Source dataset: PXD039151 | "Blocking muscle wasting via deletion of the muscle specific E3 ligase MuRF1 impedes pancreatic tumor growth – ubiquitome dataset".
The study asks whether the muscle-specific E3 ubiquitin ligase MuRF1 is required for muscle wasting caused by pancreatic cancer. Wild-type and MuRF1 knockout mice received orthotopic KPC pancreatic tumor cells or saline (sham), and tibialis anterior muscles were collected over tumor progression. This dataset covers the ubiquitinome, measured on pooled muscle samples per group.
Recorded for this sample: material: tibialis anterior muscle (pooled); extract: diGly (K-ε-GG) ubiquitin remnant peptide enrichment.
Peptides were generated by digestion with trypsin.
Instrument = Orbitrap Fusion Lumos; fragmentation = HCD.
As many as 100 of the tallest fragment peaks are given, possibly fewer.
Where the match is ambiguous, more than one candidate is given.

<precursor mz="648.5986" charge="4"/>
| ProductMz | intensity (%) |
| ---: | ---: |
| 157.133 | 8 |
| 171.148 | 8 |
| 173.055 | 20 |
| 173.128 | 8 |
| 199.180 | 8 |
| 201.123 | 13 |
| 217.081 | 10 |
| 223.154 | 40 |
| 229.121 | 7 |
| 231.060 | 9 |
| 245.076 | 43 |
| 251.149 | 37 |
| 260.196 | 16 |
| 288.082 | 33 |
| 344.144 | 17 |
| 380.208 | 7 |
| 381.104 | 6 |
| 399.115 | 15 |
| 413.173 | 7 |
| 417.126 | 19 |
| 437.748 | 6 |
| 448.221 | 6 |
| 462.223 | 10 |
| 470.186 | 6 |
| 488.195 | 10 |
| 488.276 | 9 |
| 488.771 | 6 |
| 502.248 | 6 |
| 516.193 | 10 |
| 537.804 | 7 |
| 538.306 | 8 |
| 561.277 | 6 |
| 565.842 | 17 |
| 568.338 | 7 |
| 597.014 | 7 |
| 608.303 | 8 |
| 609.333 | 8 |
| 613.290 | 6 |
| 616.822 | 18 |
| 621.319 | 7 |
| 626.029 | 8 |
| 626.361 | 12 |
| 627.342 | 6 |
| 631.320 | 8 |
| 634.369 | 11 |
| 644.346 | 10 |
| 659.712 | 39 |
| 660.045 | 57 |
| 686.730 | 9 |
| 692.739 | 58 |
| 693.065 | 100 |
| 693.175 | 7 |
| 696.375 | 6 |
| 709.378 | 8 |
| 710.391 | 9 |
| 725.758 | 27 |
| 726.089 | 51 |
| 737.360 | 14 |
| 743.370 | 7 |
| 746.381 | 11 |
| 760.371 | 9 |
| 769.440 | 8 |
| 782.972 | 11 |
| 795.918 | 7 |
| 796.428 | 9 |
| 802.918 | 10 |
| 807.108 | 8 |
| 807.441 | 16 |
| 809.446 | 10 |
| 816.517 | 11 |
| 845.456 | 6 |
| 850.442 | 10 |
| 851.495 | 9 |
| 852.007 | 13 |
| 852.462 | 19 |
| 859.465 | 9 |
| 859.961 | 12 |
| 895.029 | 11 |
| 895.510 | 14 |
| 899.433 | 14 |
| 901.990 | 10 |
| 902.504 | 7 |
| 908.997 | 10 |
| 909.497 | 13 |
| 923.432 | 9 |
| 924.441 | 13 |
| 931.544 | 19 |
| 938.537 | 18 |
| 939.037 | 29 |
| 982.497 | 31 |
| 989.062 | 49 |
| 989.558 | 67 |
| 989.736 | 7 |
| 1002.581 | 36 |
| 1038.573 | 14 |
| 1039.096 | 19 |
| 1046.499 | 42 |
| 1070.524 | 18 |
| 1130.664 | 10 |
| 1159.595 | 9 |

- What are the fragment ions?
  260.196 y2; 816.517 y8; 931.544 y9; 1002.581 y10; 1130.664 y11; 565.842 y11²⁺; 634.369 y12²⁺; 782.972 y15²⁺; 851.495 y16²⁺; 895.029 y17²⁺; 597.014 y17³⁺; 938.537 y18²⁺; 626.029 y18³⁺; 989.062 y19²⁺; 659.712 y19³⁺; 692.739 y20³⁺; 725.758 y21³⁺; 807.108 y23³⁺; 845.456 y24³⁺; 173.055 b2; 288.082 b3; 417.126 b4; 516.193 b5; 399.115 b4-H2O; 488.195 a5; 644.346 parent-NH3⁴⁺; 344.144 internal DEV; 626.361 y18³⁺ isotope; 660.045 y19³⁺ isotope; 726.089 y21³⁺ isotope; 807.441 y23³⁺ isotope; 939.037 y18²⁺ isotope; 989.558 y19²⁺ isotope

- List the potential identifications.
  GDDEVVTSSHLAIHKADGSSVLIIK
Conf.: 99%
Runners-up: none close

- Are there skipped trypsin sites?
  1 skipped, after K15.

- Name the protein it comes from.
  Titin (Ttn, A2ASS6), residues 20724 to 20748.

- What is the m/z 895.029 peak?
  For m/z 895.029, the assignment is y17²⁺: the last 17 residues (SHLAIHKADGSSVLIIK), charge 2+.

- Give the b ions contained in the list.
  b2, b3, b4 and b5.